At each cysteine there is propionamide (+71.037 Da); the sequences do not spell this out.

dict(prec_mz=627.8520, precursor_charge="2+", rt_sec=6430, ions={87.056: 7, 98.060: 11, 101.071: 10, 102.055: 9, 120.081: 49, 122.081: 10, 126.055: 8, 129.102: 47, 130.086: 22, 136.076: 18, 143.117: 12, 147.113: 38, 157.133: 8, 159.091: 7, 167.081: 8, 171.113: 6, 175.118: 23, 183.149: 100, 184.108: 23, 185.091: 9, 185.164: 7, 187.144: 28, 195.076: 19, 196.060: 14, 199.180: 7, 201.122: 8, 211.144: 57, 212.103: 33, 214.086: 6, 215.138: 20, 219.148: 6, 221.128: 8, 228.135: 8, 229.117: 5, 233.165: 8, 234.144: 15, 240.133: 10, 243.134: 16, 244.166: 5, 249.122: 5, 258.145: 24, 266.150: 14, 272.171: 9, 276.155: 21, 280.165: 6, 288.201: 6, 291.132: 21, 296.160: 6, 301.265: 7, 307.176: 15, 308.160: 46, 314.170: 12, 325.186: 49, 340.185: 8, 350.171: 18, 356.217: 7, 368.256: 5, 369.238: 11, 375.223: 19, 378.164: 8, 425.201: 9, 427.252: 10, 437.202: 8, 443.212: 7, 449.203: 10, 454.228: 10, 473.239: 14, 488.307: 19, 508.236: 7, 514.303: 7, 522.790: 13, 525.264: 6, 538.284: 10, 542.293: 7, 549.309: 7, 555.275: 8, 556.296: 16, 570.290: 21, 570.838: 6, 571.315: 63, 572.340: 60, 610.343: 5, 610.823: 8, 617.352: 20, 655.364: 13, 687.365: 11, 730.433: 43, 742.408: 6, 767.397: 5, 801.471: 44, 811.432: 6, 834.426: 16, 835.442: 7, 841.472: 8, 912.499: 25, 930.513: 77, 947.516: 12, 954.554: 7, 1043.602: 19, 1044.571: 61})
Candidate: NPLEALELVEK - uncertain, 50%; else NPIEALELVEK - uncertain, 50%
Labelled peaks, assuming the first: {"a1": 87.056, "imm(E)": 102.055, "y1-H2O": 129.102, "y1-NH3": 130.086, "y1": 147.113, "a2": 184.108, "b2-NH3": 195.076, "b2": 212.103, "y2-H2O": 258.145, "y2": 276.155, "internal-LEA-H2O": 296.160, "b3-H2O": 307.176, "b3-NH3": 308.160, "internal-LEA": 314.170, "b3": 325.186, "internal-PLE": 340.185, "internal-LEL": 356.217, "y3": 375.223, "internal-LEAL": 427.252, "b4-NH3": 437.202, "internal-EALE": 443.212, "b4": 454.228, "y4": 488.307, "b5-NH3": 508.236, "b5": 525.264, "y5": 617.352, "y6": 730.433, "b7": 767.397, "y7": 801.471, "y8-H2O": 912.499, "y8": 930.513, "y9": 1043.602}

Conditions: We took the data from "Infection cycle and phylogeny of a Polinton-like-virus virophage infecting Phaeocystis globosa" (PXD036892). Conditions of this sample: method: Q Exactive HF. Protein cleavage by trypsin. The experiment used HCD for fragmentation.